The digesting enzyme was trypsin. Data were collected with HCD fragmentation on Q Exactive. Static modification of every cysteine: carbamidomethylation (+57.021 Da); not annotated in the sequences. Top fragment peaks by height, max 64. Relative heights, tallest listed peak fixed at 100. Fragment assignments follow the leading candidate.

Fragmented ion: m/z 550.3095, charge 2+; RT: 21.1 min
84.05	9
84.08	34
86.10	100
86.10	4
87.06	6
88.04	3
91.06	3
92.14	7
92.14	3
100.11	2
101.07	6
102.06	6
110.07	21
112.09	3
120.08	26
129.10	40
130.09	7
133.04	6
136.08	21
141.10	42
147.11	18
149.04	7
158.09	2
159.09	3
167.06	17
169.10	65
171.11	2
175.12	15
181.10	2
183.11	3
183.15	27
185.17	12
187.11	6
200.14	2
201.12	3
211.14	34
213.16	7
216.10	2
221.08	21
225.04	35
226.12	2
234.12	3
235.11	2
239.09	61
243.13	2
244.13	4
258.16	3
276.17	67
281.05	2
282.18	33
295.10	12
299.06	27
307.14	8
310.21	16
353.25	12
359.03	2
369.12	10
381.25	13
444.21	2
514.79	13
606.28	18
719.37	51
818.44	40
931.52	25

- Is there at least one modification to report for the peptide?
  No.

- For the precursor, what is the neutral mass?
  The value is 1098.604 Da, the product of (m/z − 1.00728) and 2.

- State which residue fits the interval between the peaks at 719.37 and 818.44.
  Between the peaks lies a gap of 99.07, matching valine (V), for which the residue mass is 99.07.

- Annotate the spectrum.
    86.10 imm(L/I)
  87.06 imm(N)
  88.04 imm(D)
  112.09 imm(R-NH3)
  141.10 a_2
  158.09 y_1-NH3
  169.10 b_2
  175.12 y_1
  183.15 internal PL-CO
  185.17 internal LV-CO
  211.14 internal PL
  213.16 internal LV
  216.10 internal NT
  258.16 y_2-H2O
  276.17 y_2
  282.18 b_3
  310.21 internal PLV
  353.25 a_4
  381.25 b_4
  444.21 internal INTD
  514.79 y_9 2+
  606.28 y_5
  719.37 y_6
  818.44 y_7
  931.52 y_8

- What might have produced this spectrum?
  APLVINTDTR
Posterior probability: 0.99
Other candidates: none

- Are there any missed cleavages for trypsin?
  None present.

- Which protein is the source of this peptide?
  Flagellar assembly factor FliW (fliW, C7GBH9), residues 115 to 124.